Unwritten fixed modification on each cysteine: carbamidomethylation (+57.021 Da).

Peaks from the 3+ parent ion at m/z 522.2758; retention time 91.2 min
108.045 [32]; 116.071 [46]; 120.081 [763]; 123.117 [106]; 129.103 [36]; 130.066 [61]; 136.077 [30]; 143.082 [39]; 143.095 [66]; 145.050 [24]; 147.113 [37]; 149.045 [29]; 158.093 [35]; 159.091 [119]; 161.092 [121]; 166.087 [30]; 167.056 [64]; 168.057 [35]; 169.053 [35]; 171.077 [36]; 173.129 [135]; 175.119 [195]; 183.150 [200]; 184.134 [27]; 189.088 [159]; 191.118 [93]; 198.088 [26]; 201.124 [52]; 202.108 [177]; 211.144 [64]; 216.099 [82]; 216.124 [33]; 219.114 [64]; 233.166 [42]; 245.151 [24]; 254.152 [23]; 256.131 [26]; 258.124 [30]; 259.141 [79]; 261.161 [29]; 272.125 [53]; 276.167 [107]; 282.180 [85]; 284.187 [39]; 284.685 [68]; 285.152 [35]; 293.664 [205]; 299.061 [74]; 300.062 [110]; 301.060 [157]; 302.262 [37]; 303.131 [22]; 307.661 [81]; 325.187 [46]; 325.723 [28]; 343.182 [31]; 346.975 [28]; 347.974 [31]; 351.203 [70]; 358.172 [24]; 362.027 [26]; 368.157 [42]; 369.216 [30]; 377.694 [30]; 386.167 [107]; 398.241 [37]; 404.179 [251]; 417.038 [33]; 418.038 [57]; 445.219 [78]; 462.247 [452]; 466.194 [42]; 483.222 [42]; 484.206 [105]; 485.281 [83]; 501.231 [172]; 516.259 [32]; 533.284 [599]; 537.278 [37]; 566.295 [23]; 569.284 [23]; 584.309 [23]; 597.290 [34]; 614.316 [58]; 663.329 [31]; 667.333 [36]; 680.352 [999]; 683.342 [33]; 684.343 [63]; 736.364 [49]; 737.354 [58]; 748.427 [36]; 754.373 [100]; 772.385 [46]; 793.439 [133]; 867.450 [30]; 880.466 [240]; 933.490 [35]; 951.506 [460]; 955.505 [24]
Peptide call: TSTNPIASIFAWTR (prob. 0.99)
Modifications: none
Chemical formula: C71H109N19O21
Calculated monoisotopic mass: 1563.8045 Da
Precursor mass error: +0.7 ppm
Explained intensity: 70%
From protein: Isocitrate dehydrogenase [NADP] (Esi_0048_0101, D7G2Q2)
Location: 366-379
Organism: Ectocarpus siliculosus
Order taken from the database: T1-S2, T3-N4
Peak identities: y5 680.352 | F immonium 120.081 | y4 533.284 | y8 951.506 | y3 462.247 | b4 404.179 | y7 880.466 | int(PI-CO) 183.150 | y1 175.119 | b5 501.231 | b2 189.088 | int(SI-CO) 173.129 | y6 793.439 | a2 161.092 | W immonium 159.091 | y2 276.167 | b4-H2O 386.167 | b5-NH3 484.206 | b8-H2O 754.373 | int(FA-CO) 191.118 | int(PIA) 282.180 | int(TN) 216.099 | y2-NH3 259.141 | y3-NH3 445.219 | int(PI) 211.144 | int(FA) 219.114 | b6 614.316 | b3-H2O 272.125 | int(SI) 201.124 | int(NPI) 325.187 | b8 772.385 | b5-H2O 483.222 | int(IF-CO) 233.166 | b2-H2O 171.077 | y8-H2O 933.490 | y1-NH3 158.093 | b6-NH3 597.290 | y4-NH3 516.259 | y5-NH3 663.329 | int(AW) 258.124 | int(PIAS) 369.216 | int(IF) 261.161 | int(TN-H2O) 198.088 | int(STN) 303.131

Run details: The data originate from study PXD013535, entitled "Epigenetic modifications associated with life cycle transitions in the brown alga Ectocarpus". Species sampled: Ectocarpus siliculosus. Experimental condition: strain: Ec32; material: histones from isolated nuclei; extract: acid-extracted histones, SDS-PAGE gel band, protease digest. Proteins were proteolysed with trypsin. Precursors were fragmented using HCD; instrument: Q Exactive HF-X.